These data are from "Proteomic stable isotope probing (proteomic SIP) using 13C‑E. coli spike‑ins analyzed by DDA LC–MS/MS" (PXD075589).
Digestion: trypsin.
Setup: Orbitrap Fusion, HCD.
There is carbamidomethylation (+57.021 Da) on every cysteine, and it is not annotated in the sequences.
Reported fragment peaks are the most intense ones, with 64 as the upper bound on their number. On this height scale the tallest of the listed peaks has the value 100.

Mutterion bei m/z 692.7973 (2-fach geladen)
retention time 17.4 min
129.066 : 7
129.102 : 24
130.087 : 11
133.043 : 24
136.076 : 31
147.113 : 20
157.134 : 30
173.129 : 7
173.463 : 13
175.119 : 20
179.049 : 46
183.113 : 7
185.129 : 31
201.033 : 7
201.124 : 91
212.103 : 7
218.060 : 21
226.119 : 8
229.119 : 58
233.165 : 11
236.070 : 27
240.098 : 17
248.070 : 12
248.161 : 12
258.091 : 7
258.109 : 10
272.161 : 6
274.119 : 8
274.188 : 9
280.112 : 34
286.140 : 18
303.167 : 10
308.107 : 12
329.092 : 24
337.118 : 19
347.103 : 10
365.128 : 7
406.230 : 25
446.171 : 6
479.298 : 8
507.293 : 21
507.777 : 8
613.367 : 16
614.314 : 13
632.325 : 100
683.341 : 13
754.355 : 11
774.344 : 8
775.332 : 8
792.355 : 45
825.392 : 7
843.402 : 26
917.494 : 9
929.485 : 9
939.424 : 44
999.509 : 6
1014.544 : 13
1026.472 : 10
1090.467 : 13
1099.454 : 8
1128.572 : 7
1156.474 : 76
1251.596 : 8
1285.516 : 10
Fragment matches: y6 (632.325); a2 (201.124); y10 (1156.474); b2 (229.119); y7 (792.355); y8 (939.424); CF-CO internal (280.112); y4 (406.230); EGC-H2O internal (329.092); y1-H2O (129.102); imm C(cam) (133.043); GC internal (218.060); y1 (147.113); b3 (286.140); y6-H2O (614.314); CF internal (308.107); y2 (248.161); y1-NH3 (130.087); y11 (1285.516); EGC internal (347.103); y7-H2O (774.344); y9 (1099.454); y7-NH3 (775.332); CP internal (258.091); GCF internal (365.128); b4 (446.171)
Sequence: VEGCFCPEGTTK
How sure: firm
Other possibilities: none
PTMs: only the fixed ones | Elemental formula: C57H89N15O21S2 | Monoisotopic mass: 1383.5799 Da | Error: +0.1 ppm | Share of listed intensity explained: 57% | Backbone bonds with an ion: 9 of 11 | Observed mass: 1383.580 Da | Termini: one end was not made by the enzyme | Residues the ladder does not order: P7-E8, G9-T10